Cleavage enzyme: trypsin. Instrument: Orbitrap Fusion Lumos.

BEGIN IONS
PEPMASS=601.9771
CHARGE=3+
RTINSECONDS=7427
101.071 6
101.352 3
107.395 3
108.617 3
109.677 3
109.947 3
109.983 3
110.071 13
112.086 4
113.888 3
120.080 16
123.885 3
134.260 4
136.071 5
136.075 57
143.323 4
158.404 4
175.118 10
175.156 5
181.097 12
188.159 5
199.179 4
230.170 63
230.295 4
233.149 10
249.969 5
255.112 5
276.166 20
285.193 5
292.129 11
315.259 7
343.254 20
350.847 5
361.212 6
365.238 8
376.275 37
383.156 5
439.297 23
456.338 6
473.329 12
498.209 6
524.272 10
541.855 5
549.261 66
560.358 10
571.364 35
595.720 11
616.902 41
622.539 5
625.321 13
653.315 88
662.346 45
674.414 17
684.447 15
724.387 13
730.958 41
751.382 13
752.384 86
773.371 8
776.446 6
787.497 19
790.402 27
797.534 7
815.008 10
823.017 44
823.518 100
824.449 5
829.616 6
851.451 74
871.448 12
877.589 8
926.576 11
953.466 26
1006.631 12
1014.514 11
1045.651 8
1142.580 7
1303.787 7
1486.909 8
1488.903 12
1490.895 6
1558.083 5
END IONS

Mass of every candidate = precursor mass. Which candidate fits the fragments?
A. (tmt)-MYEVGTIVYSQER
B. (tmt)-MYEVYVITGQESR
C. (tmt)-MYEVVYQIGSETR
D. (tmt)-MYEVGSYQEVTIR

(tmt)-MYEVVYQIGSETR, choice C. How many b and y ions does each candidate match? 5 for A, 7 for B, 13 for C and 5 for D.

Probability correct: 0.99
Fragment annotation: y1 +R (175.118); y2 +T (276.166); y5 +GSE (549.261); y6 +I (662.346); y7 +Q (790.402); y8 +Y (953.466); b1 +(tmt)-M (361.212); b2 +Y (524.272); b3 +E (653.315); b4 +V (752.384); b5 +V (851.451); b6 +Y (1014.514); b7 +Q (1142.580); y7-NH3 (773.371); a3 (625.321); a4 (724.387); imm Q (101.071); imm R-NH3 (112.086); imm Y (136.075); tag ion (230.170)